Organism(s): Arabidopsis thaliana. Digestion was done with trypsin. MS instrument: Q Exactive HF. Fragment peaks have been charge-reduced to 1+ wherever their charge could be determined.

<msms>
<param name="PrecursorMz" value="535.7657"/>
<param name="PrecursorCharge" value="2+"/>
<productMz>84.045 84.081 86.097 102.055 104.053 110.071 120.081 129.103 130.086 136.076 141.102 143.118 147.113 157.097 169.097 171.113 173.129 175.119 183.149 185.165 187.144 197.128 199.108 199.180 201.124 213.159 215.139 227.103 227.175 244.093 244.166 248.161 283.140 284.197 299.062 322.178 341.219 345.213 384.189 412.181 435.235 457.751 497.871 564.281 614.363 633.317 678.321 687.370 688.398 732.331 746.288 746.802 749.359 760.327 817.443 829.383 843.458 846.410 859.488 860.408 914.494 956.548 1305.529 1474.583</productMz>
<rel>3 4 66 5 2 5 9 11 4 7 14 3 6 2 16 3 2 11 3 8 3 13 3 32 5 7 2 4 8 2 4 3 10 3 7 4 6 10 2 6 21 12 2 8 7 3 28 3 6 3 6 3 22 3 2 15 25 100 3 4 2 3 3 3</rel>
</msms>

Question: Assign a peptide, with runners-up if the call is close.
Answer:
  (pyro)-QIPANEPYR, 0.99

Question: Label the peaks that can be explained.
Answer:
| m/z | ion |
|---|---|
| 84.045 | a1 |
| 86.097 | L/I immonium |
| 102.055 | E immonium |
| 136.076 | Y immonium |
| 141.102 | internal-PA-28 |
| 169.097 | internal-PA |
| 175.119 | y1 |
| 197.128 | a2 |
| 199.108 | internal-EP-28 |
| 227.103 | internal-EP |
| 244.093 | internal-NE |
| 283.140 | internal-PAN |
| 322.178 | b3 |
| 412.181 | internal-PANE |
| 435.235 | y3 |
| 564.281 | y4 |
| 678.321 | y5 |
| 732.331 | y6-17 |
| 749.359 | y6 |
| 829.383 | y7-17 |
| 846.410 | y7 |

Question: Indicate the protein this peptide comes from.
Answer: Phosphoenolpyruvate carboxylase 2 (PPC2, Q5GM68), residues 357 to 365 (other genes whose proteins hold it: 2).

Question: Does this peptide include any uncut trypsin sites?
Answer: No missed sites.